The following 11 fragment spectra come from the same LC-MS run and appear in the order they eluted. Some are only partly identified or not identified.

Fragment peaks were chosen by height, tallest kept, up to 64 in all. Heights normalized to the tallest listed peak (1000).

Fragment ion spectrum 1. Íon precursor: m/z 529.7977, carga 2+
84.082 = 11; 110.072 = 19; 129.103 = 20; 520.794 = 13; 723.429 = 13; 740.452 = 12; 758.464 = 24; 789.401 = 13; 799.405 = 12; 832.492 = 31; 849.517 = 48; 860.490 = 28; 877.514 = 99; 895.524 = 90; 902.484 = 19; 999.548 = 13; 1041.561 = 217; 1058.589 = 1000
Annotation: y7 (789.40) | y8 +L (902.48) | b7 (740.45) | b8 +H (877.51) | b7-NH3 (723.43) | b8-NH3 (860.49) | a8 (849.52) | precursor-H2O(2+) (520.79) | precursor (1058.59) | immonium H (110.07)
Sequence: RLGAVRSHY [90%]
Precursor mass error: +2.6 ppm
Protein match: Xyloside xylosyltransferase 1 (XXYLT1, Q8NBI6)

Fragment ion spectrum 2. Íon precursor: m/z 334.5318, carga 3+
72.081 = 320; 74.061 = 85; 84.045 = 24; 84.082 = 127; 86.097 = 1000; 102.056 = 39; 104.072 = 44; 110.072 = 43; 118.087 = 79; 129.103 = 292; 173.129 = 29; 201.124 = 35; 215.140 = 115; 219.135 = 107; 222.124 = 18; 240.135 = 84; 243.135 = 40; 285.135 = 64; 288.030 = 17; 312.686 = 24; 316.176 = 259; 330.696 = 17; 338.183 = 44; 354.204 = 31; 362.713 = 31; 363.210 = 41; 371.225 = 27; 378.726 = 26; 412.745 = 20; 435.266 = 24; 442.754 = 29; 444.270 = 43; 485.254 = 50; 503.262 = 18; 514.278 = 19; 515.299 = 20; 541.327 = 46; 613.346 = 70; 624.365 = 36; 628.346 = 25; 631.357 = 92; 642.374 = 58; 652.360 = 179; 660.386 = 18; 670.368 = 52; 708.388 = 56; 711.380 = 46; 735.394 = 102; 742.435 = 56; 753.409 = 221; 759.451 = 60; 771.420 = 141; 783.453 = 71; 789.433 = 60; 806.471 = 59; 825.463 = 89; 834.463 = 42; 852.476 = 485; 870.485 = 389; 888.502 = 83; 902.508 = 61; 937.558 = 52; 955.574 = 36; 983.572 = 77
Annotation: y1 +V (118.09) | y2 +T (219.14) | y4 +FH (503.26) | y5 +K (631.36) | y6 +K (759.45) | y7 +E (888.50) | b2 +LE (243.14) | b3 +K (371.23) | b6 +KFH (783.45) | b7(2+) +T (442.75) | y2-H2O (201.12) | y3-H2O (338.18) | y4-H2O (485.25) | y5-H2O (613.35) | y6-NH3 (742.44) | y7-H2O (870.49) | b3-NH3 (354.20) | a2 (215.14) | internal FH (285.14) | internal KFHT (514.28) | internal KKFH (541.33) | immonium V (72.08) | immonium T (74.06) | immonium E-H2O (84.05) | immonium K-NH3 (84.08) | immonium L/I (86.10) | immonium E (102.06) | immonium H (110.07)
Sequence: LEKKFHTV [99%]
Precursor mass error: +3.0 ppm
Protein match: Heterogeneous nuclear ribonucleoprotein A/B (HNRNPAB, Q99729)

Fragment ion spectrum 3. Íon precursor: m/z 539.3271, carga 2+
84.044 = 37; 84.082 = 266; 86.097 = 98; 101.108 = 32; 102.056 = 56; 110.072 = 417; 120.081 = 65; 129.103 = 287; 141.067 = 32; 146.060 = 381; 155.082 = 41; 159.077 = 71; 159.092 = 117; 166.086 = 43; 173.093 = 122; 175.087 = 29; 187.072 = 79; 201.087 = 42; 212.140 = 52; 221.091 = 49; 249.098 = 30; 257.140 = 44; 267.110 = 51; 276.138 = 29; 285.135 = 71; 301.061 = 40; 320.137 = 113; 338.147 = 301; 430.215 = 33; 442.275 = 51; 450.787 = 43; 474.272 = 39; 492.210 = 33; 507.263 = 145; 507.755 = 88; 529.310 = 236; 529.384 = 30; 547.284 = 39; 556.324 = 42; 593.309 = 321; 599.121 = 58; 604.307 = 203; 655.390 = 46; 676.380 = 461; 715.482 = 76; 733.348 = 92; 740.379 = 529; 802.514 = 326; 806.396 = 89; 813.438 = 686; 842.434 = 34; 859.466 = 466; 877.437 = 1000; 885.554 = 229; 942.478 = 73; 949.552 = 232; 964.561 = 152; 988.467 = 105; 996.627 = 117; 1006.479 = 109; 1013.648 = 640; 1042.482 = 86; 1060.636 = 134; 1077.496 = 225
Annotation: y4 (529.38) | y6 +SV (715.48) | y7 +S (802.51) | y8 +M[+15.9949] (949.55) | b2 +KM[+15.9949] (276.14) | y8-CH4SO (885.55) | b2-CH4SO (212.14) | a1 (101.11) | immonium K-NH3 (84.08) | immonium L/I (86.10)
Sequence: KM[+15.9949]SSVKLRL [90%]
Precursor mass error: +1.9 ppm
Protein match: COMM domain-containing protein 4 (COMMD4, Q9H0A8)
Further peaks fit a co-eluting peptide: AEHFSM[+15.9949]IRA (2+), giving b2 (201.09) | b3 (338.15) | y5 (593.31) | y6 (740.38) | y7 (877.44) | b8 (988.47) | y8 (1006.48)

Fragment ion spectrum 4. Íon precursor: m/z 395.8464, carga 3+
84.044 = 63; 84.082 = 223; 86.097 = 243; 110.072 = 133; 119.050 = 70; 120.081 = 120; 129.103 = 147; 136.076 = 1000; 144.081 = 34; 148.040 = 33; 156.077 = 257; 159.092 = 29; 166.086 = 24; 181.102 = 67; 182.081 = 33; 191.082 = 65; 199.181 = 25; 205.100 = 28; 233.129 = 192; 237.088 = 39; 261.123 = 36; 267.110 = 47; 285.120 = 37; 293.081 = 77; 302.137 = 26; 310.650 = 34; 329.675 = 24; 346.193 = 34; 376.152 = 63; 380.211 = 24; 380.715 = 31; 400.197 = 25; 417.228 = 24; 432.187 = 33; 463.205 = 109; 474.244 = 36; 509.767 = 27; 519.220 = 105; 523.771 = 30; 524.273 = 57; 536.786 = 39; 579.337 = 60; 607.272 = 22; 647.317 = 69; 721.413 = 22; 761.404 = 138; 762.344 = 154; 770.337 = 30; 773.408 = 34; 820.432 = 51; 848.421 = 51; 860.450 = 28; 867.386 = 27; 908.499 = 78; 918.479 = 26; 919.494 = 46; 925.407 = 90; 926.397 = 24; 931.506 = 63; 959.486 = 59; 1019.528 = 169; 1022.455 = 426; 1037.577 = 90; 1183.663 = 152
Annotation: y1 +H (156.08) | y2 +E (285.12) | y3 +F (432.19) | y4 +S (519.22) | y5 +K (647.32) | y6 +D (762.34) | y7 +Y (925.41) | y7(2+) (463.21) | y8 +P (1022.46) | b2 +YP (261.12) | y2-H2O (267.11) | a2 (233.13) | internal PYD (376.15) | immonium E-H2O (84.04) | immonium K-NH3 (84.08) | immonium H (110.07) | immonium F (120.08) | immonium Y (136.08)
Sequence: YPYDKSFEH [99%]
Precursor mass error: +3.0 ppm
Protein match: Carboxypeptidase N catalytic chain (CPN1, P15169)

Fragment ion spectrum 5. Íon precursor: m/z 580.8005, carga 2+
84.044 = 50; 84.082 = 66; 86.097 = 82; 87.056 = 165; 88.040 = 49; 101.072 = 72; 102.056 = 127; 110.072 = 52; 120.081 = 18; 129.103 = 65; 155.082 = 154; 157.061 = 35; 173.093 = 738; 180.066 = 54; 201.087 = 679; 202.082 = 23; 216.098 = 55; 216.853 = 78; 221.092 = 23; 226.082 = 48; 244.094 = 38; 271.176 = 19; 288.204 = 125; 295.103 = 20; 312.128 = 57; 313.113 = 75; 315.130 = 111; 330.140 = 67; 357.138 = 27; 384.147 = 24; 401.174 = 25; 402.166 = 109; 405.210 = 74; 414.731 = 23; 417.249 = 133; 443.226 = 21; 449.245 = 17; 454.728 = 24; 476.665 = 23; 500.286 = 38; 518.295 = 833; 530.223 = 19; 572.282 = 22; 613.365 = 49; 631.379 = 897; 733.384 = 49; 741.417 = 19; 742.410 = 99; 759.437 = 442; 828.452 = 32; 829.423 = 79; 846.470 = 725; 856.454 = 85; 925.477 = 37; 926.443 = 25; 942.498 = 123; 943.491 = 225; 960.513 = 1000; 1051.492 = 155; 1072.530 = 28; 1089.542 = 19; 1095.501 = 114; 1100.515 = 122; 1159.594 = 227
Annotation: y2 +RI (288.20) | y3 +E (417.25) | y4 +T (518.30) | y5 +L (631.38) | y6 +Q (759.44) | y7 +S (846.47) | y8 +N (960.51) | b2 +AE (201.09) | b3 +N (315.13) | b4 +S (402.17) | b5 +Q (530.22) | y2-NH3 (271.18) | y4-H2O (500.29) | y5-H2O (613.37) | y6-NH3 (742.41) | y7-H2O (828.45) | y7-H2O(2+) (414.73) | y8-H2O (942.50) | y8-NH3 (943.49) | y9-NH3 (1072.53) | a2 (173.09) | precursor-NH3(2+) (572.28) | internal NS (202.08) | internal SQ (216.10) | internal EN-H2O (226.08) | internal EN (244.09) | internal NSQ-H2O (312.13) | internal NSQ (330.14) | internal NSQL (443.23) | immonium E-H2O (84.04) | immonium L/I (86.10) | immonium N (87.06) | immonium Q (101.07) | immonium E (102.06)
Sequence: AENSQLTERI [99%]
Precursor mass error: +2.7 ppm
Protein match: Ribosome-binding protein 1 (RRBP1, Q9P2E9)

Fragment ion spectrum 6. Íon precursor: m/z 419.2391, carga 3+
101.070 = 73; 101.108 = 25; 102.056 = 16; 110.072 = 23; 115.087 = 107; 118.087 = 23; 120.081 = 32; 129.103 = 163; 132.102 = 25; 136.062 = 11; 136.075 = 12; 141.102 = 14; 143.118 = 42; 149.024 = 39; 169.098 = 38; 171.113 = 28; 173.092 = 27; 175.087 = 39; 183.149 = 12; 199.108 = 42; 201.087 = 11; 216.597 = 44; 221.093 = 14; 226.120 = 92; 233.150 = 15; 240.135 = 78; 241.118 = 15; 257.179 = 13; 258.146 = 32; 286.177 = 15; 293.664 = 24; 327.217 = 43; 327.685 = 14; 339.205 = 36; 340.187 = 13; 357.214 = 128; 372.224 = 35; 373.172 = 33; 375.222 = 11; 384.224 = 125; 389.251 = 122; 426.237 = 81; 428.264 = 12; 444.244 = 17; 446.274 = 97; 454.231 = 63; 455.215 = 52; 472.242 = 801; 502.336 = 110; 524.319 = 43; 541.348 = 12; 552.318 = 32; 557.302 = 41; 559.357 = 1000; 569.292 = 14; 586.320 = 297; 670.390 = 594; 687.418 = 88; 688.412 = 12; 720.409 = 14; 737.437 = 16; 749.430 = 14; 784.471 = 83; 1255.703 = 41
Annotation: y1 +I (132.10) | y2 +T (233.15) | y3 +R (389.25) | y4 +L (502.34) | y5 +G (559.36) | y6 +Q (687.42) | y7 +P (784.47) | b2 +KE (258.15) | b3 +V (357.21) | b4 +D (472.24) | b5 +P (569.29) | y3-NH3 (372.22) | y5-H2O (541.35) | y6-NH3 (670.39) | y7-NH3(2+) (384.22) | b2-H2O (240.14) | b2-NH3 (241.12) | b3-H2O (339.21) | b3-NH3 (340.19) | b4-H2O (454.23) | b4-NH3 (455.22) | a1 (101.11) | a4 (444.24) | precursor (1255.70) | internal GL-CO (143.12) | internal GL (171.11) | internal PQ (226.12) | internal GLR (327.22) | internal GLRT (428.26) | immonium Q (101.07) | immonium E (102.06)
Sequence: KEVDPQGLRTI [99%]
Precursor mass error: +1.8 ppm

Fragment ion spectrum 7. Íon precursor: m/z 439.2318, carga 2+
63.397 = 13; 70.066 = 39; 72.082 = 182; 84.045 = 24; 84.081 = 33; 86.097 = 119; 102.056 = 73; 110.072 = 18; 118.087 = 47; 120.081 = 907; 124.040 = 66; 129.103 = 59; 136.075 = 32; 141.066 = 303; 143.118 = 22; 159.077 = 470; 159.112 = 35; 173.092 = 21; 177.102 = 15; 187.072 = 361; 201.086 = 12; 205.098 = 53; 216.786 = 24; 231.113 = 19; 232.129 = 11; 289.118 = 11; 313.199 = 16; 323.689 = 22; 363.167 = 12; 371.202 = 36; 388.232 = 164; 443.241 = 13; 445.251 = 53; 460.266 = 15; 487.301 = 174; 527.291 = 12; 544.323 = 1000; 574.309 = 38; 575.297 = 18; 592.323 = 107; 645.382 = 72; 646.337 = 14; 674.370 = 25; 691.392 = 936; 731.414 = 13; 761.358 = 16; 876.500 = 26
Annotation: y1 +V (118.09) | y2 +N (232.13) | y3 +R (388.23) | y4 +V (487.30) | y5 +G (544.32) | y6 +F (691.39) | b2 +GE (187.07) | b6 (646.34) | y3-NH3 (371.20) | y5-NH3 (527.29) | y6-NH3 (674.37) | a2 (159.08) | internal FG-CO (177.10) | internal FG (205.10) | internal GVR (313.20) | internal FGVR (460.27) | immonium V (72.08) | immonium E-H2O (84.05) | immonium E (102.06) | immonium F (120.08)
Sequence: GEFGVRNV [99%]
Precursor mass error: +4.2 ppm
Protein match: DNA-directed RNA polymerases I and III subunit RPAC1 (POLR1C, O15160)

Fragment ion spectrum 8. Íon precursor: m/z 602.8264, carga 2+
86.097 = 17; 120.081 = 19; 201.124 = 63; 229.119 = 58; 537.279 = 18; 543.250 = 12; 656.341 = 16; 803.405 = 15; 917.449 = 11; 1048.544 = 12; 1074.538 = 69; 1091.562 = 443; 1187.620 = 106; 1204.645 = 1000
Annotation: y8 (1048.54) | b4 (543.25) | b5 +L (656.34) | b6 +F (803.41) | b7 +N (917.45) | b8(2+) +R (537.28) | precursor (1204.65) | immonium L/I (86.10) | immonium F (120.08)
Sequence: REQELFNRI [90%]
Precursor mass error: +1.8 ppm
Protein match: RNA polymerase-associated protein RTF1 homolog (RTF1, Q92541)

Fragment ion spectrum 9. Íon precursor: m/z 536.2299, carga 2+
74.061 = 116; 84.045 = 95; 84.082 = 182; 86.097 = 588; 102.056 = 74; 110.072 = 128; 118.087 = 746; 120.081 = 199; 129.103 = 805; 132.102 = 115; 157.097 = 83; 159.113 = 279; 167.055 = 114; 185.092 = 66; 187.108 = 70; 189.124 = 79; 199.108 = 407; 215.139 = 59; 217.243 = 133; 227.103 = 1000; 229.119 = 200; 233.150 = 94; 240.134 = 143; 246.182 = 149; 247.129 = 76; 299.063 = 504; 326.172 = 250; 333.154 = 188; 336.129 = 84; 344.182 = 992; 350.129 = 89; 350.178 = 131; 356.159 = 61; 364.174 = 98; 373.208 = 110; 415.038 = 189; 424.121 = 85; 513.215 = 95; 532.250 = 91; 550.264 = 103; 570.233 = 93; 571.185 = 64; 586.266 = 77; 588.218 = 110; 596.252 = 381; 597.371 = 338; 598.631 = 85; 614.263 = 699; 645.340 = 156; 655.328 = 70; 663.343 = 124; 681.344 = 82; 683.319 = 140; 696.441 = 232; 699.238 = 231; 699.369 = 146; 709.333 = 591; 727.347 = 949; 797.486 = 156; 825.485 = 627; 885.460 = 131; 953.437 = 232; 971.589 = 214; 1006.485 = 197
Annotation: y1 +V (118.09) | y2 +A (189.12) | y4 +PS (373.21) | b4 (571.19) | b5 +Q (699.24) | immonium E-H2O (84.05) | immonium E (102.06)
Sequence: MEM[+15.9949]YQPSAV [60%]; or M[+15.9949]EMYQPSAV [30%]
Protein match: Histone deacetylase 2 (HDAC2, Q92769)

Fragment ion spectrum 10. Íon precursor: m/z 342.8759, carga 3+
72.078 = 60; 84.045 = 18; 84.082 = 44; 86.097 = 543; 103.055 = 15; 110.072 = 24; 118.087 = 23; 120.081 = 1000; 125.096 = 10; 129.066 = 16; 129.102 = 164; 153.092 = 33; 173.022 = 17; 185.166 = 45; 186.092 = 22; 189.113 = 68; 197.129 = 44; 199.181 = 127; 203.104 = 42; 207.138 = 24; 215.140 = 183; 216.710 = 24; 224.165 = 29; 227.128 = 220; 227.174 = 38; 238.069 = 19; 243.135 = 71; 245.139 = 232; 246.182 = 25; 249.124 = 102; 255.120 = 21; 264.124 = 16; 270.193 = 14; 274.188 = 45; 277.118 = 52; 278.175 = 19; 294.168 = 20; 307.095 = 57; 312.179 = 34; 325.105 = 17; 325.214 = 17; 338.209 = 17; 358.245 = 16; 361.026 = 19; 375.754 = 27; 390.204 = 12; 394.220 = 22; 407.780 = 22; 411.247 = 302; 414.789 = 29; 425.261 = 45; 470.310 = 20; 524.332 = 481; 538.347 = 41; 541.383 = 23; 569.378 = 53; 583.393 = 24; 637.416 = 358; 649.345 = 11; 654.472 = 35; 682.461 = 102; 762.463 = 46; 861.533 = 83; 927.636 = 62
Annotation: y1 +V (118.09) | y2 +R (274.19) | y3 +H (411.25) | y4 +L (524.33) | y5 +I (637.42) | y6(2+) +I (375.75) | b2 +FE (277.12) | b3 +I (390.20) | y3-NH3 (394.22) | y7-H2O (861.53) | a2 (249.12) | internal II-CO (199.18) | internal EI-CO (215.14) | internal II (227.17) | internal EI (243.14) | internal HR (294.17) | immonium E-H2O (84.05) | immonium L/I (86.10) | immonium H (110.07) | immonium F (120.08)
Sequence: FEIILHRV [99%]
Precursor mass error: +3.6 ppm
Protein match: P protein (OCA2, Q04671)

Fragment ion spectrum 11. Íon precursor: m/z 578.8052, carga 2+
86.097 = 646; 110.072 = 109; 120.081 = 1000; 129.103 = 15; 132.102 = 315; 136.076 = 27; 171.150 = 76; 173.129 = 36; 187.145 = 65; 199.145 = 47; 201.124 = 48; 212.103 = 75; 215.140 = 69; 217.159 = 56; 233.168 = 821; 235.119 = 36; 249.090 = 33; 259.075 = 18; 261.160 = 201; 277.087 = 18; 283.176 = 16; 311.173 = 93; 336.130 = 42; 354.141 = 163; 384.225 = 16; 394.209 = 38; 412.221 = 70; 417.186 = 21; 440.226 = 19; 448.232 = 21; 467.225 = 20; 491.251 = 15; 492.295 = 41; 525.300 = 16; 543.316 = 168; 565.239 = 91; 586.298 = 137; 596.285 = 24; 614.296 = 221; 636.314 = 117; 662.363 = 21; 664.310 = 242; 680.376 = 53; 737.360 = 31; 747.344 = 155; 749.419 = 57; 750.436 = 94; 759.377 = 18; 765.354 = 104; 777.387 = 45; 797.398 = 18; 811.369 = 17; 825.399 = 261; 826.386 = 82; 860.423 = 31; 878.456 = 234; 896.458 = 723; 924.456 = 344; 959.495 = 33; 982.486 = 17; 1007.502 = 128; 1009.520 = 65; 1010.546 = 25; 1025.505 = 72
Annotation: y1 +L (132.10) | y5 (543.32) | y6 +H (680.38) | y8 +SE (896.46) | y9 +L (1009.52) | b2 +FL (261.16) | b5 +SEH (614.30) | b7 +PN (825.40) | b8 +V (924.46) | b9 +T (1025.51) | y2-H2O (215.14) | y5-H2O (525.30) | y6-H2O (662.36) | b5-H2O (596.29) | b9-H2O (1007.50) | a2 (233.17) | a5 (586.30) | a7 (797.40) | internal LS-CO (173.13) | internal LS (201.12) | internal PN (212.10) | internal HP (235.12) | internal PNV (311.17) | internal SEH-H2O (336.13) | internal SEH (354.14) | internal PNVT (412.22) | internal HPNV (448.23) | internal LSEH (467.23) | immonium L/I (86.10) | immonium H (110.07) | immonium F (120.08)
Sequence: FLSEHPNVTL [99%]
Precursor mass error: +3.0 ppm
Protein match: DNA dC->dU-editing enzyme APOBEC-3B (APOBEC3B, Q9UH17)

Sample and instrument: organism=Homo sapiens. The sample: extract: MHC class I immunoprecipitated peptides. Measurement was carried out with no protease digestion. The spectra were recorded on orbitrap.